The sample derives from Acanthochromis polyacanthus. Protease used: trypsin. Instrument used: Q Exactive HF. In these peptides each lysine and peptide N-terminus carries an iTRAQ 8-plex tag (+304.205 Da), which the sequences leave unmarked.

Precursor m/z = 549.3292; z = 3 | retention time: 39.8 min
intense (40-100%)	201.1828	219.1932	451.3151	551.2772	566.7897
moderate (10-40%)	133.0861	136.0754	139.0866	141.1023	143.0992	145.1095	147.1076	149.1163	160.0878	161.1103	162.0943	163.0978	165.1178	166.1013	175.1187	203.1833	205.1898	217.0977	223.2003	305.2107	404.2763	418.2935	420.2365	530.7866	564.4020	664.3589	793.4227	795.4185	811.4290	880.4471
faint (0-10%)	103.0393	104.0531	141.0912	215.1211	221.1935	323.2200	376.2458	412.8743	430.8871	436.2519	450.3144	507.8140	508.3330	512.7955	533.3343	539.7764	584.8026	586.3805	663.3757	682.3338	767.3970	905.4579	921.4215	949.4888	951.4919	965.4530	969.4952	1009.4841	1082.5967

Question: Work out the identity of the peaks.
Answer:
451.32 → y(1)
551.28 → b(2)
664.36 → b(3)
305.21 → whole tag
564.40 → y(2)
880.45 → b(5)-H2O
793.42 → b(4)-H2O
811.43 → b(4)
436.25 → b(1)
951.49 → b(6)-H2O
969.50 → b(6)
104.05 → M immonium

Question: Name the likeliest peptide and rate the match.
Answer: MDLFSALIK 99%

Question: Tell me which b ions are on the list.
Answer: b1, b2, b3, b4 and b6.

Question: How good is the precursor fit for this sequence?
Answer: The calculated m/z comes out at 549.3318, for an error of -4.6 ppm.

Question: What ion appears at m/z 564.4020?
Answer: The signal at m/z 564.4020 corresponds to y(2), namely the last 2 residues (IK), charge 1+.

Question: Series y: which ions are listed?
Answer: y1 and y2.